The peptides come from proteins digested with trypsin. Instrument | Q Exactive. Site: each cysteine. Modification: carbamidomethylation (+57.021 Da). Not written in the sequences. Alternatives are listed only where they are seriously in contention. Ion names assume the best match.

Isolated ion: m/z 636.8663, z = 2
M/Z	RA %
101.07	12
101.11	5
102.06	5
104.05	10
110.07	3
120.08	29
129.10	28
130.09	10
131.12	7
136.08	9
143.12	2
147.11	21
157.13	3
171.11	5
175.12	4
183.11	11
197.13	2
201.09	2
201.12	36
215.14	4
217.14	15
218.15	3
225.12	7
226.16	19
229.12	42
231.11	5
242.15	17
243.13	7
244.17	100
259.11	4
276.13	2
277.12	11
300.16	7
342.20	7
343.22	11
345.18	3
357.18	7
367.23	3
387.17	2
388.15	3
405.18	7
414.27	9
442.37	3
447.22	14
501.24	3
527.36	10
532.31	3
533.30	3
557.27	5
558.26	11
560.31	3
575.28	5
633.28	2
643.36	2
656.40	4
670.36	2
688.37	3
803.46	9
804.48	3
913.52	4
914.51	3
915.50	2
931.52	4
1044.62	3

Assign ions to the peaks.
y1 = 147.11 | y2 = 244.17 | y4 = 414.27 | y5 = 527.36 | y6 = 656.40 | y7 = 803.46 | y8 = 931.52 | y9 = 1044.62 | b2 = 229.12 | b3 = 342.20 | y1-H2O = 129.10 | y1-NH3 = 130.09 | y2-H2O = 226.16 | y8-H2O = 913.52 | y8-NH3 = 914.51 | a2 = 201.12 | LG-CO internal = 143.12 | LG internal = 171.11 | EL-CO internal = 215.14 | EL-H2O internal = 225.12 | LQ internal = 242.15 | EL internal = 243.13 | FE-H2O internal = 259.11 | QF internal = 276.13 | FE internal = 277.12 | ELG internal = 300.16 | DLQ internal = 357.18 | QFE-H2O internal = 387.17 | QFE internal = 405.18 | FELG internal = 447.22 | Q immonium = 101.07 | K immonium = 101.11 | E immonium = 102.06 | F immonium = 120.08

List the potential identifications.
IDLQFELGIPK, secure, 99%

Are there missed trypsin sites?
There are none.

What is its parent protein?
Adenosine deaminase (FUT82_15755, A0A0B7GX90, Treponema phagedenis), residues 120 to 130.